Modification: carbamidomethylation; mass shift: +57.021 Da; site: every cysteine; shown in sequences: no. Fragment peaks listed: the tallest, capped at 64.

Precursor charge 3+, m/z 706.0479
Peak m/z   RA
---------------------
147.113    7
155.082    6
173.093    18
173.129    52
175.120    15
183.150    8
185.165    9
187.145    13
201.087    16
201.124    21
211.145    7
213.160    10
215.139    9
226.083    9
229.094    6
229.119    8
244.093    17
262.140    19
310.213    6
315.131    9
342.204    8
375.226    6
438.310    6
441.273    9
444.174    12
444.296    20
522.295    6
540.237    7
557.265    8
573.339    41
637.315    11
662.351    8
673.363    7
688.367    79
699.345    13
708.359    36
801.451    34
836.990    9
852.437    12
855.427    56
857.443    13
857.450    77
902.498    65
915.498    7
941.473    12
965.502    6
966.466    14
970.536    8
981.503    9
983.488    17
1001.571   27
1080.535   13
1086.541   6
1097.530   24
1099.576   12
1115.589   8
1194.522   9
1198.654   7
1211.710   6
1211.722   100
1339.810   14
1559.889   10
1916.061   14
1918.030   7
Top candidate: AENELGYKPIVTLDEGIVR, 99%
PTMs: none | Backbone bonds with an ion: 13 of 18 | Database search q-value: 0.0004 | Measured neutral mass: 2115.122 Da
Ion assignments: a2 (173.093); y1 (175.120); b2 (201.087); internal PIV (310.213); b3 (315.131); internal KPIV (438.310); b4 (444.174); y4 (444.296); b5-NH3 (540.237); b5 (557.265); y5 (573.339); y6 (688.367); y7 (801.451); y15^2+ (836.990); y8 (902.498); y9 (1001.571); b10 (1115.589); y11 (1211.710); y12 (1339.810); y14 (1559.889); y17 (1916.061)

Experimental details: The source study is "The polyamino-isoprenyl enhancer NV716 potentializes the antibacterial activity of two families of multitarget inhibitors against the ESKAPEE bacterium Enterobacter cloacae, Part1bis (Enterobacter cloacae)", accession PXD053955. Biological source: Enterobacter cloacae. Conditions of this sample: strain: ATCC 23355; material: cell lysate; extract: streptavidin enrichment of click-labelled proteins. Peptides were produced with trypsin as the protease. The peptides were measured on Q Exactive Plus. The software merged each recognised isotope cluster into one peak at charge 1.